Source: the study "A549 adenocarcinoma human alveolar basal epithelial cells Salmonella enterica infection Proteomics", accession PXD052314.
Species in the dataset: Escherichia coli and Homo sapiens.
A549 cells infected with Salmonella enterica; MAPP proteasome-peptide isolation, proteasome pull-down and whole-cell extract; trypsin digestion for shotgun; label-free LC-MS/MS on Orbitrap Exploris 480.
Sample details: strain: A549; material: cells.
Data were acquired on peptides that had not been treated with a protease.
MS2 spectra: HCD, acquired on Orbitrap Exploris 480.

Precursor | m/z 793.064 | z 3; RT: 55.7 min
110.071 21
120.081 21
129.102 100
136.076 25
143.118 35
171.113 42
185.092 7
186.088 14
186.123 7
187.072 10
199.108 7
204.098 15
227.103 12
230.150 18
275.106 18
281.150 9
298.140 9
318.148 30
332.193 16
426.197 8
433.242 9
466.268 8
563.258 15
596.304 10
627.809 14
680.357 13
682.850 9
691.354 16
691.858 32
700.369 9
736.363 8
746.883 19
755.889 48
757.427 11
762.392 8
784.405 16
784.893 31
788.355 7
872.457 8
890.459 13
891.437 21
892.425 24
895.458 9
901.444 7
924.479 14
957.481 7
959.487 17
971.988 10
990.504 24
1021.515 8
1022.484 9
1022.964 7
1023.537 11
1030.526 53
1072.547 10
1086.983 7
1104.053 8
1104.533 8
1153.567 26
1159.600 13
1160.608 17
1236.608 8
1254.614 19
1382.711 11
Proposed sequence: AVM(ox)PDGQFKDISLSDYKGKYV 0.99
Modified residues: oxidation on M3
Formula: C107H165N25O34S
Theoretical neutral mass: 2376.1671 Da
Intensity explained: 35%
Bond coverage: 11 of 20
Source protein: Peroxiredoxin-1 (PRDX1, Q06830)
Residues: 19-39
Precursor neutral mass: 2376.170 Da
Fragment assignments: [(281.150, "y2"), (466.268, "y4"), (757.427, "y6"), (872.457, "y7"), (959.487, "y8"), (1159.600, "y10"), (924.479, "y16^2+"), (1030.526, "y18^2+"), (1104.053, "y19^2+"), (736.363, "y19^3+"), (1153.567, "y20^2+"), (171.113, "b2"), (318.148, "b3"), (892.425, "b16^2+"), (1021.515, "y18-H2O^2+"), (143.118, "a2"), (120.081, "immonium F"), (136.076, "immonium Y"), (1160.608, "y10 M+1")]